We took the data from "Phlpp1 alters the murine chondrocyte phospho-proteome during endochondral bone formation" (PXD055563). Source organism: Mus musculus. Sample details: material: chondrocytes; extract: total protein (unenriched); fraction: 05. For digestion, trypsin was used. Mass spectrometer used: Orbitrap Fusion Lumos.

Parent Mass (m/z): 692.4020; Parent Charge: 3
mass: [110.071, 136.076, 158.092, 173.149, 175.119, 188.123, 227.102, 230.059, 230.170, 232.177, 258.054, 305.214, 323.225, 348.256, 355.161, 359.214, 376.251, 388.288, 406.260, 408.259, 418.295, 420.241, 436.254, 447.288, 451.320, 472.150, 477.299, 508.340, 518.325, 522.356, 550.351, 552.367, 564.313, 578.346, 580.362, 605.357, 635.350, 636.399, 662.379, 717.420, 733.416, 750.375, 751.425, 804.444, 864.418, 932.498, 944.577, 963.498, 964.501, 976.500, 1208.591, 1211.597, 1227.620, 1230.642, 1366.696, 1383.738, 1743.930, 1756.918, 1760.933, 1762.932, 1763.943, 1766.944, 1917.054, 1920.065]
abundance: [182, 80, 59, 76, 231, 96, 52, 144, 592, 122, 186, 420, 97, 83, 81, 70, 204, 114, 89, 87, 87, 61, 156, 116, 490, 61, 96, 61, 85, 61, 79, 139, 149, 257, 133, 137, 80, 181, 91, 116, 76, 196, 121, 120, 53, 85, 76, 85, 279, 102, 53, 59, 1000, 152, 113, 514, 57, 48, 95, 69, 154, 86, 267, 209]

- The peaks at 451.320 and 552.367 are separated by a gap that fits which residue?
  The peaks are 101.047 apart, matching threonine (T) with residue mass 101.048.

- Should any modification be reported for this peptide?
  Yes. What should be reported: a TMTpro tag on the N-terminus, a TMTpro tag on K10 and a TMTpro tag on K13.

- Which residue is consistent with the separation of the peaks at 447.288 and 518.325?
  The interval measures 71.037 and matches alanine (A), residue mass 71.037.

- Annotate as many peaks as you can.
  451.320 y1 | 552.367 y2 | 550.351 y4 2+ | 376.251 b1 | 447.288 b2 | 518.325 b3 | 605.357 b4 | 662.379 b5 | 733.416 b6 | 976.500 b9 | 348.256 a1 | 305.214 whole tag

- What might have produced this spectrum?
  (tmtpro)-AAASGAAGDK(tmtpro)DTK(tmtpro)
Posterior probability: 99%

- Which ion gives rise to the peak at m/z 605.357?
  You are looking at b4 at m/z 605.357, which corresponds to the first 4 residues (AAAS), charge 1+.

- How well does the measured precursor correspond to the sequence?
  Calc. m/z 692.4019, error +0.1 ppm.